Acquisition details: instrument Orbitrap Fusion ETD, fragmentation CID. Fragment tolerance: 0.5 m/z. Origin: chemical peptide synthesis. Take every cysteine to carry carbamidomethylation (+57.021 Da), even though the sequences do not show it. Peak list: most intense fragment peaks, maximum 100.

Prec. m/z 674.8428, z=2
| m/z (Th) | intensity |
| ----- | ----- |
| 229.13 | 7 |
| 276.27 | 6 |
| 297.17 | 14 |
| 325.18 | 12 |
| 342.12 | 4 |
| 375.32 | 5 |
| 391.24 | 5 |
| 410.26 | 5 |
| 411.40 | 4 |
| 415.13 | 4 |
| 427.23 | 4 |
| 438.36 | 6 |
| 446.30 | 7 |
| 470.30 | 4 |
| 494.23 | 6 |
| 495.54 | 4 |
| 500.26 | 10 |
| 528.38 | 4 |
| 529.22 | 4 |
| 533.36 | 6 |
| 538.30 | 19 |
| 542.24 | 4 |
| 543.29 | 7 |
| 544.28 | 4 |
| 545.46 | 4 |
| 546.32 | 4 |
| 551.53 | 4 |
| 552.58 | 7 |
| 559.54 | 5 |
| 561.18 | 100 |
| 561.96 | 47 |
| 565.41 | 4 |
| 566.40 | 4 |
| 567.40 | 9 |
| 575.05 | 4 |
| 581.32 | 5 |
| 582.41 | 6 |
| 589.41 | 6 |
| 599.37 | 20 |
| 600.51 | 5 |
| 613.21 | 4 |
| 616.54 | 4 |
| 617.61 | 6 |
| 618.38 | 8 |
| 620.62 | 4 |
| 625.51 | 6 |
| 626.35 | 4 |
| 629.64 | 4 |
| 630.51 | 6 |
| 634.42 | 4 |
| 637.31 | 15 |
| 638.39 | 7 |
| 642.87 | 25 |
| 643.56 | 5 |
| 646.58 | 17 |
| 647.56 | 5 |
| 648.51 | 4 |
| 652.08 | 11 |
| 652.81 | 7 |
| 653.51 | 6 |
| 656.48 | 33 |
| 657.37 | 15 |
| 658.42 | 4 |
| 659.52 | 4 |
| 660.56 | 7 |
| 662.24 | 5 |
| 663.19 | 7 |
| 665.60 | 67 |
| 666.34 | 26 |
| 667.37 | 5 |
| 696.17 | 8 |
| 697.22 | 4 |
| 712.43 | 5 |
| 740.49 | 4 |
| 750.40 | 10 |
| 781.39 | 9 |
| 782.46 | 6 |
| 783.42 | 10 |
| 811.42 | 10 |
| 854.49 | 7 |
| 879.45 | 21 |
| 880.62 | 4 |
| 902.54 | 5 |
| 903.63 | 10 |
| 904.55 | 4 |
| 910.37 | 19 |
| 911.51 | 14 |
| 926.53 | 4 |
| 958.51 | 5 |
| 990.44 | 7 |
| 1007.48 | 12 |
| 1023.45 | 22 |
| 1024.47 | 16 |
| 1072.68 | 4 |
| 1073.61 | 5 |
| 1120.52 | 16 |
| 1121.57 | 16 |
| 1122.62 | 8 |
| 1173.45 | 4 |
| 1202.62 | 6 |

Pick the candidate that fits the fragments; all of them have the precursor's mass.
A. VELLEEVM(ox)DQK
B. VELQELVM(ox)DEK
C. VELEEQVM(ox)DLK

VELQELVM(ox)DEK, choice B. Tally of matched b and y ions: 7 for A, 20 for B and 9 for C.

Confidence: very high, 99%
Ions assigned: 229.13 is b2 | 276.27 is y2 | 342.12 is b3 | 391.24 is y3 | 470.30 is b4 | 538.30 is y4 | 561.18 is y9++ | 581.32 is b5-H2O | 599.37 is b5 | 600.51 is b5 13C | 637.31 is y5 | 638.39 is y5 13C | 665.60 is prec-H2O++ | 712.43 is b6 | 750.40 is y6 | 811.42 is b7 | 879.45 is y7 | 880.62 is y7 13C | 958.51 is b8 | 990.44 is y8-NH3 | 1007.48 is y8 | 1073.61 is b9 | 1120.52 is y9 | 1202.62 is b10